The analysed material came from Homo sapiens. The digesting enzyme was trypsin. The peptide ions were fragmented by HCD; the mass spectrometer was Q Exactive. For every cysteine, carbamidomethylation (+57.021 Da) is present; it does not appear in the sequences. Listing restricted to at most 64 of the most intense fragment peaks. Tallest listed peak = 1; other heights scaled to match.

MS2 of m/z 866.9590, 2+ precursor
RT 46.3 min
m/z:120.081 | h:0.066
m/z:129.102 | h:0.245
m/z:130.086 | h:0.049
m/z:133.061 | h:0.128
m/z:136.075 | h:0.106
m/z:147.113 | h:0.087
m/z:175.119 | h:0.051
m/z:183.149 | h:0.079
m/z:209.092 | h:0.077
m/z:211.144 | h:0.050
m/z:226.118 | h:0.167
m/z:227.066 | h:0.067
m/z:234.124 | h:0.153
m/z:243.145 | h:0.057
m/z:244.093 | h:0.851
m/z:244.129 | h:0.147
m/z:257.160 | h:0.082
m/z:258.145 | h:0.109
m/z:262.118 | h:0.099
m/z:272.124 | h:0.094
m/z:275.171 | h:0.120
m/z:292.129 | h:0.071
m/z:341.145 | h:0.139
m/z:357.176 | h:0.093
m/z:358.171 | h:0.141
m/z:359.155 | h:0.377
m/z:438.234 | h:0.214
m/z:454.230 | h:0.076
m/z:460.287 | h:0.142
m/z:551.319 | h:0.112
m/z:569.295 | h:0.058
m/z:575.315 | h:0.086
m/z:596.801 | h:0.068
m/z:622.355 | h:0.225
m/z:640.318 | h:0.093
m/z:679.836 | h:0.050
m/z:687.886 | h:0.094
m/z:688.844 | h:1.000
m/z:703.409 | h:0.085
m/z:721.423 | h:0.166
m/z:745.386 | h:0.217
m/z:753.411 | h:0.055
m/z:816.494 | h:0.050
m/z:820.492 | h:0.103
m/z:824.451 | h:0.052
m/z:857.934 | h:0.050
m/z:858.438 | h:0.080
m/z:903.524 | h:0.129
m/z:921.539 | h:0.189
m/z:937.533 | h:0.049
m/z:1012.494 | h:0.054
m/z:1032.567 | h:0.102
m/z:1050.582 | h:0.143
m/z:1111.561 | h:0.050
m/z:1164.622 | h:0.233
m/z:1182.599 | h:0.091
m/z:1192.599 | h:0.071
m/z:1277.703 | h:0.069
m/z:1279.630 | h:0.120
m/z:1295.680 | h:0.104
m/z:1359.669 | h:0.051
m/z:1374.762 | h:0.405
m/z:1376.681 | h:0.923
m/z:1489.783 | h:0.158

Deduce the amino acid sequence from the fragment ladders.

The precursor sits at m/z 866.9590 with charge 2+, so the neutral mass is 1731.903 Da.

The y series goes from the C-terminus, and its starting value is water plus a proton (19.018):
y1 147.113: +128.095 = K
y2 275.171: +128.058 = Q
y3 438.234: +163.063 = Y
y4 551.319: +113.085 = L/I
y5 622.355: +71.036 = A
y6 721.423: +99.068 = V
y7 820.492: +99.069 = V
y8 921.539: +101.047 = T
y9 1050.582: +129.043 = E
y10 1164.622: +114.040 = N
y11 1277.703: +113.081 = L/I
y12 1374.762: +97.059 = P
y13 1489.783: +115.021 = D
The gap from the last y ion to the whole peptide (MH+) is 243.13, which corresponds to a mass that would fit D + K, or R + S

Start at 1.007 (a proton) and follow the b series from the N-terminus:
b2 244.129: +243.122 = a mass that would fit D + K, or R + S
b3 359.155: +115.026 = D
b5 569.295: +210.140 = a mass that would fit L/I + P
b(n) 1012.494: +443.199 = a gap of unknown composition
b(n) 1111.561: +99.067 = V
b(n) 1182.599: +71.038 = A
b(n) 1295.680: +113.081 = L/I
Between the last b ion and the whole peptide (MH+ - H2O): 419.22 = a gap of unknown composition

From these steps alone: <gap 243.122>DPLNETVVALYQK. L = Leu or Ile.

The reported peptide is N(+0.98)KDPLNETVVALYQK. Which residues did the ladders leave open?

N(+0.98)K accounts for the 243.122 gap (calc. 243.122).
Whole peptide: calculated 1731.904 Da, measured 1731.903.

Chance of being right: 0.99
Fragment matches: 129.102 (y1-H2O); 130.086 (y1-NH3); 136.075 (immonium Y); 147.113 (y1); 183.149 (int PL-CO); 211.144 (int PL); 226.118 (b2-H2O); 244.093 (int NE); 244.129 (b2); 257.160 (y2-H2O); 258.145 (y2-NH3); 275.171 (y2); 292.129 (int YQ); 341.145 (b3-H2O); 357.176 (int LNE); 359.155 (b3); 438.234 (y3); 454.230 (int PLNE); 551.319 (y4); 569.295 (b5); 622.355 (y5); 687.886 (y12++); 721.423 (y6); 820.492 (y7); 858.438 (prec-NH3++); 903.524 (y8-H2O); 921.539 (y8); 1012.494 (b9); 1032.567 (y9-H2O); 1050.582 (y9); 1111.561 (b10); 1164.622 (y10); 1182.599 (b11); 1277.703 (y11); 1295.680 (b12); 1374.762 (y12); 1489.783 (y13)